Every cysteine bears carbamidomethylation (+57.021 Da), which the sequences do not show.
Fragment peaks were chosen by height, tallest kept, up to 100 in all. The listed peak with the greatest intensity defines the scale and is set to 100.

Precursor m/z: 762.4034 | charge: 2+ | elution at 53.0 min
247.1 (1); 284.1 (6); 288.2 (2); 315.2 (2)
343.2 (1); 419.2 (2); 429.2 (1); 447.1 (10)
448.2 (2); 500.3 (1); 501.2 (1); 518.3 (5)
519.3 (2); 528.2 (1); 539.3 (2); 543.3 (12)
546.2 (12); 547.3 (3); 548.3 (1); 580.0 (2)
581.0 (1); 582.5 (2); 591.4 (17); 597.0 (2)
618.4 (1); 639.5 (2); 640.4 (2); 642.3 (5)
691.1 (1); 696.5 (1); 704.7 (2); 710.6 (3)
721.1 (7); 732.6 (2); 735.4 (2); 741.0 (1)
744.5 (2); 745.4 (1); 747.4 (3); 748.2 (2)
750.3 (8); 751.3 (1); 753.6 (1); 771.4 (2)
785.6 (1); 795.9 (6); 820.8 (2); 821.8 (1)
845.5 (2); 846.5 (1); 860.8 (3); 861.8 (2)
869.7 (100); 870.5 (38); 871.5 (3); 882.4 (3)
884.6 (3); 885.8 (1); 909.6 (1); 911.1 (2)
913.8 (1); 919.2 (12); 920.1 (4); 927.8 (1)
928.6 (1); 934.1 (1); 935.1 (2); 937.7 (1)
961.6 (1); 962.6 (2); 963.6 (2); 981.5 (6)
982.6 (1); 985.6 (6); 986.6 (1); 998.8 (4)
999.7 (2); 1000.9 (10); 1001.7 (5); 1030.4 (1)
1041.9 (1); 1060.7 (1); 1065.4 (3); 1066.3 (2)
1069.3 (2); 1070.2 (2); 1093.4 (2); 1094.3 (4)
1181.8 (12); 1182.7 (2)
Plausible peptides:
1) DGGLPVTLEVPVDGR 0.99
Modified residues: none | Monoisotopic mass: 1522.7991 Da | Precursor error: -4.5 ppm | Matched intensity: 17% | Backbone bonds with an ion: 5 of 14 | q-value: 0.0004
Labelled peaks: 543.3 = y_5, 642.3 = y_6, 771.4 = y_7, 985.6 = y_9, 1181.8 = y_11, 591.4 = y_11++, 882.4 = b_9, 981.5 = b_10, 982.6 = b_10 M+1, 986.6 = y_9 M+1, 1182.7 = y_11 M+1

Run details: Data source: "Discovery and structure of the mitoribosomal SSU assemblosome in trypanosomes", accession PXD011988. The analysed material came from Trypanosoma brucei brucei TREU927. Affinity-purified small subunit assembly intermediate of the Trypanosoma brucei mitochondrial ribosome was analysed by LC-MS/MS to inventory mitoribosomal proteins and maturation factors. The inventory supported a cryo-EM structure. No comparison groups are designed. The sample: strain: TREU927; material: affinity-purified mitoribosomal small subunit assembly intermediate. Peptides were produced with trypsin as the protease. For these measurements the instrument was LTQ Orbitrap Elite. Low-resolution MS/MS; allow 0.5 m/z on fragment masses.